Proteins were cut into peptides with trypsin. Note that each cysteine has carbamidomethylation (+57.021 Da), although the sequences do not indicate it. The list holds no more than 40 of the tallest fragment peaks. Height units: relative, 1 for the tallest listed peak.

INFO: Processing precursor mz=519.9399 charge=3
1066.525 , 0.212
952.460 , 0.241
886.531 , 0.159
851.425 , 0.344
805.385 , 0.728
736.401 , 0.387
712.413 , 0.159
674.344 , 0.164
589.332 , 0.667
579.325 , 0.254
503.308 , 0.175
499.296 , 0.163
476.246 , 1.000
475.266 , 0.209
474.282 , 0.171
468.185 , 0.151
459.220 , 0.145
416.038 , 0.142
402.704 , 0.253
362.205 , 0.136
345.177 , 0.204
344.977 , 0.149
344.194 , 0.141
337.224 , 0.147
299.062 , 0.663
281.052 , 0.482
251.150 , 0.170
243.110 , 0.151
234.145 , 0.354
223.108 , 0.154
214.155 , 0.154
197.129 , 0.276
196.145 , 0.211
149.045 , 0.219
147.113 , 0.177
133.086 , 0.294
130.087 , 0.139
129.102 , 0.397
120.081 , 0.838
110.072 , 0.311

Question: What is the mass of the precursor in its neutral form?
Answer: With 1.00728 as the proton mass, (m/z − 1.00728) × 3 = 1556.798 Da.

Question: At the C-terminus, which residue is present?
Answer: Lysine, K.

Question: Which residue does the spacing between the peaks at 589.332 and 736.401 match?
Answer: The gap comes to 147.069. The residue that fits is phenylalanine (F), residue mass 147.068.

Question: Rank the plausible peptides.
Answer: QIIHSQDFLNQSK
Estimated probability: 0.99

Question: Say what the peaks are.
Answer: 476.246 [y4] | 120.081 [F immonium] | 805.385 [b7-NH3] | 589.332 [y5] | 129.102 [y1-H2O] | 736.401 [y6] | 234.145 [y2] | 851.425 [y7] | 110.072 [H immonium] | 579.325 [b5] | 402.704 [b7-H2O^2] | 952.460 [b8-NH3] | 1066.525 [y9] | 475.266 [b4-NH3] | 345.177 [y3-NH3] | 147.113 [y1] | 474.282 [b4-H2O] | 251.150 [int IH] | 214.155 [a2] | 468.185 [int HSQD] | 243.110 [int NQ] | 337.224 [b3-H2O] | 459.220 [y4-NH3] | 344.194 [y3-H2O] | 130.087 [y1-NH3] | 362.205 [y3]

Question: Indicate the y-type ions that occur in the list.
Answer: y1, y2, y3, y4, y5, y6, y7 and y9.

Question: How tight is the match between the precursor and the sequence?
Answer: The computed m/z is 519.9388; the error is therefore +2.0 ppm.

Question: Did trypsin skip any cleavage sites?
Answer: No.

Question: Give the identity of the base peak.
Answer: Peak m/z 476.246 -> y4: the last 4 residues (NQSK), charge 1+.